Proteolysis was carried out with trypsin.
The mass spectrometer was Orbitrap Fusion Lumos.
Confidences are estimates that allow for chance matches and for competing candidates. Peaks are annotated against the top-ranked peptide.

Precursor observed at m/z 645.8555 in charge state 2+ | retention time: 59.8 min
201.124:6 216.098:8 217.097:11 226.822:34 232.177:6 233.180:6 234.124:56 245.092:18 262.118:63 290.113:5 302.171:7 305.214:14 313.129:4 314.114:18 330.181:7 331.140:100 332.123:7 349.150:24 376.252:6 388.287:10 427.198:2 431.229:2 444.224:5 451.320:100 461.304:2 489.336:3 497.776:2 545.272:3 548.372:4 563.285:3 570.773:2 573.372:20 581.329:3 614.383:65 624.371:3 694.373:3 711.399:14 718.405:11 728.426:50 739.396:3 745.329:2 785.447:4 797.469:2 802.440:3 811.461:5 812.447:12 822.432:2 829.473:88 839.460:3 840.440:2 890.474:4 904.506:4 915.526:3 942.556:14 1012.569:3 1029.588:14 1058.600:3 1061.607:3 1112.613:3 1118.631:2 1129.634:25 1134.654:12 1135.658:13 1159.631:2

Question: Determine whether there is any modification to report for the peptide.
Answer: Yes. Modification(s): a TMTpro tag on K8.

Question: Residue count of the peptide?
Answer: Number of residues: 8.

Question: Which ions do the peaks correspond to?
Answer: 451.320 [y1] | 614.383 [y2] | 728.426 [y3] | 829.473 [y4] | 942.556 [y5] | 1029.588 [y6] | 262.118 [b2] | 349.150 [b3] | 563.285 [b5] | 711.399 [y3-NH3] | 811.461 [y4-H2O] | 812.447 [y4-NH3] | 1012.569 [y6-NH3] | 1159.631 [y7-NH3] | 245.092 [b2-NH3] | 331.140 [b3-H2O] | 332.123 [b3-NH3] | 444.224 [b4-H2O] | 545.272 [b5-H2O] | 234.124 [a2] | 201.124 [int(SI)] | 216.098 [int(TN)] | 302.171 [int(SIT)] | 305.214 [cleaved tag]

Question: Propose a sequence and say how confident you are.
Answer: NFSITNYK(tmtpro)
Confidence in the match: high, 99%
Other contenders: none close

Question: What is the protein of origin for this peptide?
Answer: Lipoprotein (Bd3199, Q6MIF9), residues 80 to 87.

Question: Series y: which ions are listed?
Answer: y1, y2, y3, y4, y5 and y6.